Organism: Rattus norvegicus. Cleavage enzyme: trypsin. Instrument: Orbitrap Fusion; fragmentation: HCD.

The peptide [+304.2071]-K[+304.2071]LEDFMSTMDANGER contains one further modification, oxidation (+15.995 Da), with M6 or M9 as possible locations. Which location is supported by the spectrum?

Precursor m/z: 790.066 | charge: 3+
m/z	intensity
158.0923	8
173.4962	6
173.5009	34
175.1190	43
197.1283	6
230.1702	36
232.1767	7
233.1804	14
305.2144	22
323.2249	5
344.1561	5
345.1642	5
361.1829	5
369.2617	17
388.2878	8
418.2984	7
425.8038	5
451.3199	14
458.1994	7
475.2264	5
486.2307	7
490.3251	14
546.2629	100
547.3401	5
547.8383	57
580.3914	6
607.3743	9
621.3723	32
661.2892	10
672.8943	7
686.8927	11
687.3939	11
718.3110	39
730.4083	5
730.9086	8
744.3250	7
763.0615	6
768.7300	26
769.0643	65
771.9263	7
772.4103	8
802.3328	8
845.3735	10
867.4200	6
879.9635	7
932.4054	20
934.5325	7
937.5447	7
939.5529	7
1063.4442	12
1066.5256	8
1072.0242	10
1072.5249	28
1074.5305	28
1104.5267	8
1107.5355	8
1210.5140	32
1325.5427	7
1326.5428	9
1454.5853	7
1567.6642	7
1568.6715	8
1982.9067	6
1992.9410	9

The site of modification is M9; the peptide is [+304.2071]-K[+304.2071]LEDFMSTM[+15.9949]DANGER. A modification at M9 accounts for b6++ at 686.8927 and b7++ at 730.4083, whereas one at M6 does not.

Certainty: confident
Marked peaks: 158.0923 y1-NH3 | 175.1190 y1 | 305.2144 cleaved tag | 344.1561 y3-NH3 | 361.1829 y3 | 369.2617 b1++ | 425.8038 b2++ | 458.1994 y4-NH3 | 475.2264 y4 | 490.3251 b3++ | 546.2629 y5 | 547.8383 b4++ | 621.3723 b5++ | 661.2892 y6 | 686.8927 b6++ | 687.3939 b6++ iso1 | 730.4083 b7++ | 730.9086 b7++ iso1 | 744.3250 y7-CH4SO | 768.7300 p-CH4SO+++ | 769.0643 p-CH4SO+++ iso1 | 771.9263 b8-H2O++ | 845.3735 y8-CH4SO | 932.4054 y9-CH4SO | 1063.4442 y10-CH4SO | 1210.5140 y11-CH4SO | 1325.5427 y12-CH4SO | 1326.5428 y12-CH4SO iso1 | 1454.5853 y13-CH4SO | 1567.6642 y14-CH4SO | 1568.6715 y14-CH4SO iso1